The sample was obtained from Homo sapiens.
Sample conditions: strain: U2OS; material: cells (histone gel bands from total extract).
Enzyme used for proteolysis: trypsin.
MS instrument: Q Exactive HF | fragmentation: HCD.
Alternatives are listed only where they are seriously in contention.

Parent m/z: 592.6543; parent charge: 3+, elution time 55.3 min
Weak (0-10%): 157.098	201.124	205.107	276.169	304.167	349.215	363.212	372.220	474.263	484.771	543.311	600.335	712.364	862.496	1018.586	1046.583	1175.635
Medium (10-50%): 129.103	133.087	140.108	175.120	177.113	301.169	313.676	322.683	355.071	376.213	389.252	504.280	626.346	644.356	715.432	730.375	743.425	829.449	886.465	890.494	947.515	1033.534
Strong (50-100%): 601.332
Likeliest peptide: RAMK(prop)TVFGVEPDLTR, probability 0.90
Precursor mass error: +0.6 ppm; Explained intensity: 84%; Bond coverage: 11 of 14; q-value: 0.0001; Protein: Cytosolic non-specific dipeptidase (CNDP2, Q96KP4); Position in protein: 399-413; Order not shown by the fragments: R1-K4
Fragment matches:
  175.120 y1
  276.169 y2
  389.252 y3
  504.280 y4
  601.332 y5
  301.169 y5 2+
  730.375 y6
  829.449 y7
  886.465 y8
  1033.534 y9
  543.311 b4
  644.356 b5
  322.683 b5 2+
  743.425 b6
  372.220 b6 2+
  890.494 b7
  947.515 b8
  474.263 b8 2+
  1046.583 b9
  1175.635 b10
  712.364 y6-H2O
  626.346 b5-H2O
  313.676 b5-H2O 2+
  363.212 b6-H2O 2+
  715.432 a6
  862.496 a7
  1018.586 a9
  129.103 int. GV-CO
  157.098 int. GV
  201.124 int. TV
  304.167 int. VFG